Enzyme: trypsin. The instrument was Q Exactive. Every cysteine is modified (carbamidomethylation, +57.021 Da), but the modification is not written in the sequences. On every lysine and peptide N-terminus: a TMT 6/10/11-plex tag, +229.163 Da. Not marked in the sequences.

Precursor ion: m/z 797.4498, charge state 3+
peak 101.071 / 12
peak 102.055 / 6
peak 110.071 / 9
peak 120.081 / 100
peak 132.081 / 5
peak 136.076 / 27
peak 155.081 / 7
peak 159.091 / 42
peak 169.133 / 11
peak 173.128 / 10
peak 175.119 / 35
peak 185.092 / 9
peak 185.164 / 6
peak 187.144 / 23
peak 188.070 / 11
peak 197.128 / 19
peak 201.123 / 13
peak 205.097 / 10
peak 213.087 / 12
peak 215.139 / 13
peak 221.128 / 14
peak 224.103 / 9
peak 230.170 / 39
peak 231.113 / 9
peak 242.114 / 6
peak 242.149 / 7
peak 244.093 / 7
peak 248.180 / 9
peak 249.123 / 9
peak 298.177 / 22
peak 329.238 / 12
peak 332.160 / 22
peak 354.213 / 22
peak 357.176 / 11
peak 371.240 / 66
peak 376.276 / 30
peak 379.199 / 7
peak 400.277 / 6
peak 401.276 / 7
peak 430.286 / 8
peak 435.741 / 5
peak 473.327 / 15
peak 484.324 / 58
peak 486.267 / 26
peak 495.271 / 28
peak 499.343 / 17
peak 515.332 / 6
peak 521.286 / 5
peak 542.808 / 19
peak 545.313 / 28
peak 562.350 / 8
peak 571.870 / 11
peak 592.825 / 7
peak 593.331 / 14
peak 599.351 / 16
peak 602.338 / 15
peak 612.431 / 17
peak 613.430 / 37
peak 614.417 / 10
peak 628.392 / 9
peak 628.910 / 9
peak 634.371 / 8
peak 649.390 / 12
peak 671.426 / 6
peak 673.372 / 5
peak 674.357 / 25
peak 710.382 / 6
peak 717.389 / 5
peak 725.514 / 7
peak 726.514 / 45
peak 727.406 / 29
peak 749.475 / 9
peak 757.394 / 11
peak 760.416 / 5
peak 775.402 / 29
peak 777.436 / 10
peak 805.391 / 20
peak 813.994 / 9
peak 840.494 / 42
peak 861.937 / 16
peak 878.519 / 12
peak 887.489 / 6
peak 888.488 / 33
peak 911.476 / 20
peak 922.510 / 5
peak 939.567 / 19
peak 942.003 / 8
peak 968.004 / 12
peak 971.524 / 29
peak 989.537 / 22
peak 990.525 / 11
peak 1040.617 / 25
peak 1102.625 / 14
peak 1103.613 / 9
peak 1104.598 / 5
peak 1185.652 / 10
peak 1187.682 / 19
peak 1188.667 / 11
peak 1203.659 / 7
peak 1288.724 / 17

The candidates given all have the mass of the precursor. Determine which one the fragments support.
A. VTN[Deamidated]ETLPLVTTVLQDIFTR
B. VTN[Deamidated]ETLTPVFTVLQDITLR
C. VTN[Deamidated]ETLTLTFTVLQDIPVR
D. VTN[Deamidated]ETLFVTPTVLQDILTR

Answer C: VTN[Deamidated]ETLTLTFTVLQDIPVR. How many b and y ions does each candidate match? 7 for A, 9 for B, 19 for C and 7 for D.

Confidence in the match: 0.99
Assigned peaks: {"175.119": "y1", "371.240": "y3", "484.324": "y4", "599.351": "y5", "727.406": "y6", "840.494": "y7", "939.567": "y8", "1040.617": "y9", "1187.682": "y10", "1288.724": "y11", "329.238": "b1", "430.286": "b2", "545.313": "b3", "674.357": "b4", "775.402": "b5", "888.488": "b6", "989.537": "b7", "1102.625": "b8", "1203.659": "b9", "354.213": "y3-NH3", "710.382": "y6-NH3", "757.394": "b5-H2O", "971.524": "b7-H2O", "1185.652": "b9-H2O", "169.133": "internal-PV-CO", "173.128": "internal-TV-CO", "187.144": "internal-TL-CO", "197.128": "internal-PV", "201.123": "internal-TV", "215.139": "internal-TL", "221.128": "internal-TF-CO", "231.113": "internal-TF-H2O", "242.149": "internal-LQ", "244.093": "internal-QD", "249.123": "internal-TF", "357.176": "internal-LQD", "101.071": "immonium Q", "102.055": "immonium E", "120.081": "immonium F", "230.170": "tag ion"}